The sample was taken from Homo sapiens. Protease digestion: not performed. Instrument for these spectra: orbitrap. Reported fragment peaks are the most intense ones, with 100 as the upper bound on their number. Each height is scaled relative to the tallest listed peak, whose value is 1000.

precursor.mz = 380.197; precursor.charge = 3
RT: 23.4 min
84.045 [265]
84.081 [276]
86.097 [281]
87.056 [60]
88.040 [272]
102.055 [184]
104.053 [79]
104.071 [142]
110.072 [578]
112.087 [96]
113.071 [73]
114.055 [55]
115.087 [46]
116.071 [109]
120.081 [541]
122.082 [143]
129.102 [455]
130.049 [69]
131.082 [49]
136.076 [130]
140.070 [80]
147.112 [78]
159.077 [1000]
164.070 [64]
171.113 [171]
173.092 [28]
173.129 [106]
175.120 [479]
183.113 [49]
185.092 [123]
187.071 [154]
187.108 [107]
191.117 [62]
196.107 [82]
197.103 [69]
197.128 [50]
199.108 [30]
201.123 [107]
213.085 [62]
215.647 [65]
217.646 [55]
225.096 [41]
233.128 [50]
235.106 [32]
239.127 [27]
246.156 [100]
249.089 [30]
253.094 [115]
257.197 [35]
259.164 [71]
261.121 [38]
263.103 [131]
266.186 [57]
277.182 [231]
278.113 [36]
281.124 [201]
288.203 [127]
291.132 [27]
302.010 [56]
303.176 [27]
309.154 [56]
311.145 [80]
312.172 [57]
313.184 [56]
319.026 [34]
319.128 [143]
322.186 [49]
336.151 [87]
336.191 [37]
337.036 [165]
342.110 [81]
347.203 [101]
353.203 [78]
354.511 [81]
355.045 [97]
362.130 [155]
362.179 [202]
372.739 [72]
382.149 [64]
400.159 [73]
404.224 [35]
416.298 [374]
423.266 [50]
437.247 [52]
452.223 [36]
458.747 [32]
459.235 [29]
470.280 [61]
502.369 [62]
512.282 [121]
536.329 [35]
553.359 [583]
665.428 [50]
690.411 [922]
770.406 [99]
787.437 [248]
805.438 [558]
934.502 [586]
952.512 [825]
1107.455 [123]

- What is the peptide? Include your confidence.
  DAFDHHKLR (prob. 99%)

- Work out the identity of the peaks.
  {"84.081": "immonium K-NH3", "86.097": "immonium L/I", "88.040": "a1", "110.072": "immonium H", "112.087": "immonium R-NH3", "120.081": "immonium F", "159.077": "a2", "175.120": "y1", "187.071": "b2", "225.096": "internal DH-CO", "235.106": "internal FD-CO", "253.094": "internal DH", "263.103": "internal FD", "277.182": "y4^2", "288.203": "y2", "400.159": "internal FDH", "416.298": "y3", "512.282": "y8^2", "536.329": "y4-NH3", "553.359": "y4", "690.411": "y5", "787.437": "y6-H2O", "805.438": "y6", "934.502": "y7-H2O", "952.512": "y7"}